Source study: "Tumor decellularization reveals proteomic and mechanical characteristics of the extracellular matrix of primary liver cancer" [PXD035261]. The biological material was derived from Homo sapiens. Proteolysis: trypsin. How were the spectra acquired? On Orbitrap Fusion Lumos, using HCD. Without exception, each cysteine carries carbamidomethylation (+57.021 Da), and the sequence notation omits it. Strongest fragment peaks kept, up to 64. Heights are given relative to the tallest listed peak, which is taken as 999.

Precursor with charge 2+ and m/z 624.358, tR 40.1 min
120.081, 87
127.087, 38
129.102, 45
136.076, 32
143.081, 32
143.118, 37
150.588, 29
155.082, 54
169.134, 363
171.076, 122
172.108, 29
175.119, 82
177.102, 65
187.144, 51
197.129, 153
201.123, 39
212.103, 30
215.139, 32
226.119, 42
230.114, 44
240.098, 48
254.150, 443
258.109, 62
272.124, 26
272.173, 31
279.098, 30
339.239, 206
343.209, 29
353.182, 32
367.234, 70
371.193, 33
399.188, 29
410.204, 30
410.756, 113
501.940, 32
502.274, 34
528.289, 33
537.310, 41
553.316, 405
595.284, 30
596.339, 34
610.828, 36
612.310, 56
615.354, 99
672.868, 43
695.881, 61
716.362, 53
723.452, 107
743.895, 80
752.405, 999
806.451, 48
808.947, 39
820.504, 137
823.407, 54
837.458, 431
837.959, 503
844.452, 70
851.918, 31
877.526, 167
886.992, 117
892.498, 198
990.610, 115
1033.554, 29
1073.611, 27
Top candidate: QELGPPALVAPR [0.99]
Bonds covered: 7 of 11 | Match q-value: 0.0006 | Source protein: Leucine-rich repeat LGI family member 4 (LGI4, Q8N135) | Taxon: Homo sapiens | Peptide ends: one end was not made by the enzyme | Order taken from the database: Q1-E2, P6-V9
What each peak is: y1 175.119, a2 230.114, b2-H2O 240.098, b2 258.109, y2 272.173, y3 343.209, b3-H2O 353.182, b3 371.193, b4-H2O 410.204, y8++ 410.756, prec-H2O++ 615.354, y7 723.452, y8 820.504, y9 877.526, y10 990.610